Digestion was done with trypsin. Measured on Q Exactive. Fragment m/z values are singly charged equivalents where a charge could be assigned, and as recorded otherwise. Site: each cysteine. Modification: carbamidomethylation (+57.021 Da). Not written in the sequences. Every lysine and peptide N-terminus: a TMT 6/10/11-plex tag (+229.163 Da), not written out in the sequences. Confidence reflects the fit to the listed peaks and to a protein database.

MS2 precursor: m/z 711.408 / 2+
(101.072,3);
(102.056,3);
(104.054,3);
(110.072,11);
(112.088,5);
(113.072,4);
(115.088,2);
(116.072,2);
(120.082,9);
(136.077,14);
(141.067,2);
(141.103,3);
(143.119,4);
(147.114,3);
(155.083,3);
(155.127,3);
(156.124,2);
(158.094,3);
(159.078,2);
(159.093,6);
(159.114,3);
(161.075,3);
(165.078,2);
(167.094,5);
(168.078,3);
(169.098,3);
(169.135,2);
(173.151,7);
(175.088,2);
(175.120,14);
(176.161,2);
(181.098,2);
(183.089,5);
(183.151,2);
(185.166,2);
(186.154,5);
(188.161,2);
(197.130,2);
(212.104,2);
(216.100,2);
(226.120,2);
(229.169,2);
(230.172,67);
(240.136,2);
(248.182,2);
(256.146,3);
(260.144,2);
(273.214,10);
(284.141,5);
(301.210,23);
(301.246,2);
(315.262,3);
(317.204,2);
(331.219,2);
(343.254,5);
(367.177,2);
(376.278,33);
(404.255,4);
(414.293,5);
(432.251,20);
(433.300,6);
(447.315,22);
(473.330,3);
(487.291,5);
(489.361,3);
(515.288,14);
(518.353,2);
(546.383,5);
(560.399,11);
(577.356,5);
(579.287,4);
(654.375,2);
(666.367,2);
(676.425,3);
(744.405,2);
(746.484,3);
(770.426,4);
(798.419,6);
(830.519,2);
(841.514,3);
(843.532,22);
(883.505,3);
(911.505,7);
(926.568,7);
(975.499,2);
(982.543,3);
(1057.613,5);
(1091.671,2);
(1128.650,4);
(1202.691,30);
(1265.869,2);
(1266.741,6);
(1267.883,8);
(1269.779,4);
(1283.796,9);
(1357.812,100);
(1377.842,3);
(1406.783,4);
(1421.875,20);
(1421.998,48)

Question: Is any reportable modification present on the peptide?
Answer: Yes, modified as follows: oxidation on M3.

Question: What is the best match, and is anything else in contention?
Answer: AMM[Oxidation]PWIAK
Match confidence: confident, 98%

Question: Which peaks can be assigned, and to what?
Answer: Imm-M 104.05 | Imm-W 159.09 | cleaved tag 230.17 | a1 273.21 | b1 301.21 | y1 376.28 | a2 404.26 | b2 432.25 | y2 447.32 | b3-CH4SO 515.29 | y3 560.40 | b3 579.29 | y4 746.48 | b5-CH4SO 798.42 | y5 843.53 | b6-CH4SO 911.51 | y6-CH4SO 926.57 | b6 975.50 | b7-CH4SO 982.54 | y7-CH4SO 1057.61

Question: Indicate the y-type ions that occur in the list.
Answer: y1, y2, y3, y4 and y5.